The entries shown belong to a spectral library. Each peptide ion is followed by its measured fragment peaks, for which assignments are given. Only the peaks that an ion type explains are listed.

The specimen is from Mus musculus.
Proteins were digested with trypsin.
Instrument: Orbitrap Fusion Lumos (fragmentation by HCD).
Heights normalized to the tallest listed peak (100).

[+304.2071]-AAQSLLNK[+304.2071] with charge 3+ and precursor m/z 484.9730
101.071 [5](Imm-Q) 173.129 [10](int. SL-28) 183.113 [3](int. SL-18) 201.124 [9](int. SL) 228.135 [3](int. LN) 305.215 [27](intact tag) 348.257 [6](a1) 376.252 [41](b1) 419.295 [3](a2) 447.289 [54](b2)
451.320 [55](y1) 547.353 [8](a3) 548.337 [15](y2-17) 565.364 [100](y2) 575.348 [56](b3) 634.385 [10](a4) 644.370 [78](b4-18) 662.380 [95](b4) 678.448 [40](y3) 747.469 [9](a5)
757.453 [14](b5-18) 775.464 [25](b5)
Confidence in the match: confident, 99%

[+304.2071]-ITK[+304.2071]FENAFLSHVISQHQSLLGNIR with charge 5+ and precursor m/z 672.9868
101.071 [11](Imm-Q) 110.071 [100](Imm-H) 120.081 [59](Imm-F) 175.119 [16](y1) 197.103 [7](int. SH-28) 209.140 [9](int. HV-28) 225.099 [19](int. SH) 237.135 [8](int. HV) 266.125 [7](int. QH) 305.215 [10](intact tag)
324.167 [18](int. SHV) 338.182 [7](int. LSH) 418.299 [14](b1) 437.252 [10](int. LSHV) 441.762 [8](y8-18(2+)) 459.268 [37](y4) 476.329 [43](b3(2+)) 519.298 [12](y9(2+)) 549.864 [24](b4(2+)) 572.353 [43](y5)
614.385 [34](b5(2+)) 626.842 [8](y11(2+)) 633.033 [16](b11(3+)) 666.057 [22](b12(3+)) 683.386 [9](y12(2+)) 685.437 [29](y6) 703.752 [10](b13(3+)) 706.925 [82](b7(2+)) 732.766 [6](b14(3+)) 732.920 [9](y13(2+))
772.470 [92](y7) 780.460 [51](b8(2+)) 801.453 [7](y14(2+)) 837.005 [25](b9(2+)) 844.965 [9](y15(2+)) 871.512 [22](b10-18(2+)) 880.518 [35](b10(2+)) 883.503 [13](y8-17) 900.529 [43](y8) 1037.588 [19](y9)
1252.679 [19](y11) 1365.764 [15](y12)
Confidence in the match: confident, 99%

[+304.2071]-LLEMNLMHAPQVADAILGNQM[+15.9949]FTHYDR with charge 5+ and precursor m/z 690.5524
101.071 [22](Imm-Q) 110.071 [40](Imm-H) 120.081 [100](Imm-F) 175.119 [30](y1) 258.109 [30](int. ADA) 300.156 [15](int. DAI) 305.215 [27](intact tag) 418.299 [42](b1) 531.383 [23](b2) 590.269 [48](y4)
643.851 [44](b8(2+)) 660.427 [51](b3) 679.369 [73](b9(2+)) 791.925 [79](b11(2+)) 838.387 [20](y6) 841.459 [18](b12(2+)) 905.508 [30](b5) 934.491 [22](b14(2+)) 1018.594 [17](b6) 1149.635 [33](b7)
1220.545 [27](y10-64) 1333.626 [16](y11-64)
Confidence in the match: confident, 99%

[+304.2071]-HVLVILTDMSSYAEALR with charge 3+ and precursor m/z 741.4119
110.071 [13](Imm-H) 175.119 [19](y1) 221.641 [11](b1(2+)) 271.175 [48](b2(2+)) 305.215 [15](intact tag) 327.717 [99](b3(2+)) 359.241 [8](y3) 377.251 [100](b4(2+)) 433.794 [18](b5(2+)) 442.274 [41](b1)
541.342 [34](b2) 559.319 [9](y5) 654.427 [28](b3) 722.386 [7](y6) 753.495 [34](b4) 809.415 [17](y7) 866.579 [12](b5) 896.449 [34](y8) 1027.488 [30](y9) 1142.516 [26](y10)
1243.563 [44](y11) 1356.648 [18](y12)
Confidence in the match: confident, 99%

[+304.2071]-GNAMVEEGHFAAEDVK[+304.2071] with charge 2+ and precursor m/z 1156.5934
110.071 [16](Imm-H) 305.215 [24](intact tag) 362.236 [23](b1) 451.320 [73](y1) 476.282 [22](b2) 519.322 [24](a3) 547.314 [67](b3) 550.388 [95](y2) 615.299 [24](b9(2+)) 650.364 [34](a4)
665.417 [56](y3) 678.359 [100](b4) 749.432 [25](a5) 777.423 [81](b5) 794.460 [31](y4) 865.493 [41](y5) 878.469 [21](a6) 906.467 [56](b6) 936.532 [38](y6) 1035.506 [59](b7)
1083.597 [38](y7) 1092.529 [45](b8) 1220.660 [26](y8) 1229.589 [41](b9) 1348.659 [19](a10) 1376.653 [26](b10) 1762.805 [42](b14)
Confidence in the match: confident, 99%